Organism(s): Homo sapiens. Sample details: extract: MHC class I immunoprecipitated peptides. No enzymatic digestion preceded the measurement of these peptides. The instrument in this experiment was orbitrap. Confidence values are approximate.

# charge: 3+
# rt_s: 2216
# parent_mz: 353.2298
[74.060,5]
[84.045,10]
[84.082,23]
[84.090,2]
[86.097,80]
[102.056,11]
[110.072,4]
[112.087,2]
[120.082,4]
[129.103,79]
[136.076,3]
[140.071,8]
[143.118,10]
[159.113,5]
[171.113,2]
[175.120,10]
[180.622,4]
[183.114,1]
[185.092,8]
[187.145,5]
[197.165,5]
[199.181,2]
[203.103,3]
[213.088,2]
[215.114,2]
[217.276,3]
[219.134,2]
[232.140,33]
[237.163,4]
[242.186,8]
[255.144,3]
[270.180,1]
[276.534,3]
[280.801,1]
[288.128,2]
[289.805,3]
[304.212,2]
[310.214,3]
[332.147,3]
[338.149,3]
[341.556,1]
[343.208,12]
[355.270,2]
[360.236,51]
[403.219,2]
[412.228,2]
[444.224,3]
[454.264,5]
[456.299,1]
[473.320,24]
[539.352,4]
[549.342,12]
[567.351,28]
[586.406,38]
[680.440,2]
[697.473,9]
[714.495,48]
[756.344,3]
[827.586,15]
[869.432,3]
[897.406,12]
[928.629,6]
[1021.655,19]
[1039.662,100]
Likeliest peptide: ETIKLLKGR [near certain]
Theoretical neutral mass: 1056.6655 Da
Matched intensity: 58%
Backbone bonds with an ion: 8 of 8
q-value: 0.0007
Measured neutral mass: 1056.668 Da
Fragment assignments:
y1 +R	175.120
y2 +G	232.140
y3 +K	360.236
y3++	180.622
y4 +L	473.320
y4++	237.163
y5 +L	586.406
y6 +K	714.495
y7 +I	827.586
y7+++	276.534
y8 +T	928.629
y8+++	310.214
y2-NH3	215.114
y3-NH3	343.208
y4-NH3	456.299
y6-NH3	697.473
b2-H2O	213.088
b4-H2O	454.264
b5-H2O	567.351
b6-H2O	680.440
a1	102.056
a2	203.103
internal-IK	242.186
internal-IKL	355.270
immonium T	74.060
immonium E-H2O	84.045
immonium K-NH3	84.082
immonium L/I	86.097
immonium R-NH3	112.087